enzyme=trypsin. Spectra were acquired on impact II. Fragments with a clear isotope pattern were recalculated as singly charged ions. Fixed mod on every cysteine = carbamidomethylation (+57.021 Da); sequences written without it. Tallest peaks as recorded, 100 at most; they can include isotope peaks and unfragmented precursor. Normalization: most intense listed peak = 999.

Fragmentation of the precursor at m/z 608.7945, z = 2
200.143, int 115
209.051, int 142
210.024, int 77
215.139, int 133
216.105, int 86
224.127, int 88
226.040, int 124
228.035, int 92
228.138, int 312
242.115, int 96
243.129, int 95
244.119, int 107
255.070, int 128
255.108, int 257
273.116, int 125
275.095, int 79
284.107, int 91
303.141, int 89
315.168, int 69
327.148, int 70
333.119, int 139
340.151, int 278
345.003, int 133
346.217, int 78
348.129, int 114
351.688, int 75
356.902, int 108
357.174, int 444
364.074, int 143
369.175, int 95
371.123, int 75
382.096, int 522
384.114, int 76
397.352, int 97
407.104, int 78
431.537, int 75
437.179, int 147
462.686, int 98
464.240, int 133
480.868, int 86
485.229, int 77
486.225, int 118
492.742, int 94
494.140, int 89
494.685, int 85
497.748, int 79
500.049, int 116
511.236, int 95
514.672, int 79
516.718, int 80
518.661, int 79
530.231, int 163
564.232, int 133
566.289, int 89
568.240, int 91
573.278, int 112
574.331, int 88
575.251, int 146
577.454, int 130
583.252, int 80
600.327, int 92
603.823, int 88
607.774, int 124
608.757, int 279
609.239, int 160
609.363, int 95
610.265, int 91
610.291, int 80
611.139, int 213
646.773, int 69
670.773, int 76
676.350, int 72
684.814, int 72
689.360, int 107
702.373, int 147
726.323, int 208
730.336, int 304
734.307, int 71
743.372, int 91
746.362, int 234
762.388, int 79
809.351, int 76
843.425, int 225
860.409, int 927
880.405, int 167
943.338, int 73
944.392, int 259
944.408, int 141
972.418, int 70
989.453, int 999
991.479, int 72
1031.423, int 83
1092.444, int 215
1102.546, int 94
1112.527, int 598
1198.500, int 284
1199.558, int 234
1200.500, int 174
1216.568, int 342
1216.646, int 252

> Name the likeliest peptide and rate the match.
NLENGDENAIK
How sure: very high, 99%

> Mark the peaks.
y6 689.36
y7 746.36
y8 860.41
y9 989.45
y10 1102.55
b2 228.14
b3 357.17
y9-NH3 972.42
y9-H2O++ 486.23
b3-NH3 340.15
a2 200.14

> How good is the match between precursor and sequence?
With a calculated m/z of 608.7938, the error comes to +1.1 ppm.

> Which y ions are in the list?
y6, y7, y8, y9 and y10.

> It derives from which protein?
Arginine--tRNA ligase, mitochondrial (MSR1, P38714), residues 290 to 300.